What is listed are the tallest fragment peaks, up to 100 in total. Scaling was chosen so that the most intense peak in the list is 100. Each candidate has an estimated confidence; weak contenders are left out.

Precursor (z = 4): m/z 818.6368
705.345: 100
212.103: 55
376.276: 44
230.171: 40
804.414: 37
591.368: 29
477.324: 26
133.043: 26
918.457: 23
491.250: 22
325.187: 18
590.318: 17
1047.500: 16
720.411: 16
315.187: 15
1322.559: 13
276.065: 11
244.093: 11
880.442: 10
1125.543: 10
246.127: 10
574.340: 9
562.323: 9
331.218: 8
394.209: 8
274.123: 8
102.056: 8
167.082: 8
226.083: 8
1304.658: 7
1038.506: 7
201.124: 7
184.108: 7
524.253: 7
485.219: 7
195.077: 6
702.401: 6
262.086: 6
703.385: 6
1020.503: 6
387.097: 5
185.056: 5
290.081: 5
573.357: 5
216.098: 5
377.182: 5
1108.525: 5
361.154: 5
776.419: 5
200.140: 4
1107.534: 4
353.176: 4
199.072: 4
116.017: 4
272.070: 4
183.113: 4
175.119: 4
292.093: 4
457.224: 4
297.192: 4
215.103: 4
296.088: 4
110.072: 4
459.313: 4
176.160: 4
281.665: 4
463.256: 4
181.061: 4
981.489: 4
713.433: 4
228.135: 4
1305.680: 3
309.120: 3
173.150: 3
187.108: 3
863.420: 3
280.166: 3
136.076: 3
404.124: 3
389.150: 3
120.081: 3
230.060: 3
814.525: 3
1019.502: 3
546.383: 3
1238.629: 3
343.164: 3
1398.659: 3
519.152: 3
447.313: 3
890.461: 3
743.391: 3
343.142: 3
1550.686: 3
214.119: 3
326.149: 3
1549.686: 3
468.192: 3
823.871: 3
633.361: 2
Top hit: (+229.16)-TC(+57.02)VDVNEC(+57.02)DLNPNIC(+57.02)LSGTC(+57.02)ENTK(+229.16) (confident)
Calculated monoisotopic mass: 3270.5031 Da; Error: +4.6 ppm; Matched intensity: 82%; Organism: Mus musculus; Observed mass: 3270.518 Da; Stretches of unproven order: C8-D9, L10-N11, P12-I14
Peak labels: 705.345 b4 | 212.103 int. NP | 376.276 y1 | 230.171 intact tag | 804.414 b5 | 591.368 y3 | 477.324 y2 | 133.043 imm(C(cam)) | 918.457 b6 | 491.250 b2 | 325.187 int. LNP | 590.318 b3 | 1047.500 b7 | 720.411 y4 | 1322.559 b9 | 276.065 int. C(+57.02)D | 244.093 int. NE | 880.442 y5 | 1125.543 y8 | 246.127 int. IC(+57.02)-CO | 574.340 y3-NH3 | 562.323 a3 | 331.218 b1 | 274.123 int. IC(+57.02) | 102.056 imm(E) | 226.083 int. NE-H2O | 1038.506 y7 | 201.124 int. LS | 184.108 int. NP-CO | 485.219 int. PNIC(+57.02) | 702.401 y4-H2O | 262.086 int. TC(+57.02) | 703.385 y4-NH3 | 1020.503 y7-H2O | 290.081 int. EC(+57.02) | 573.357 y3-H2O | 216.098 int. NT | 1108.525 y8-NH3 | 361.154 int. C(+57.02)LS | 776.419 a5 | 200.140 int. LN-CO | 1107.534 y8-H2O | 272.070 int. EC(+57.02)-H2O | 183.113 int. LS-H2O | 215.103 int. VD | 459.313 y2-H2O | 463.256 a2 | 981.489 y6 | 228.135 int. LN | 187.108 int. VD-CO | 863.420 y5-NH3 | 404.124 int. NEC(+57.02) | 389.150 int. C(+57.02)DL | 1019.502 a7 | 1238.629 y9 | 343.164 int. VNE | 1398.659 y10 | 519.152 int. NEC(+57.02)D | 890.461 a6 | 343.142 int. C(+57.02)LS-H2O | 1550.686 b11 iso1 | 214.119 int. VN | 326.149 int. NPN | 1549.686 b11

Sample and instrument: This sample is of Mus musculus origin. Conditions of this sample: material: skeletal muscle. Protein cleavage by trypsin. Instrument used: Q Exactive HF.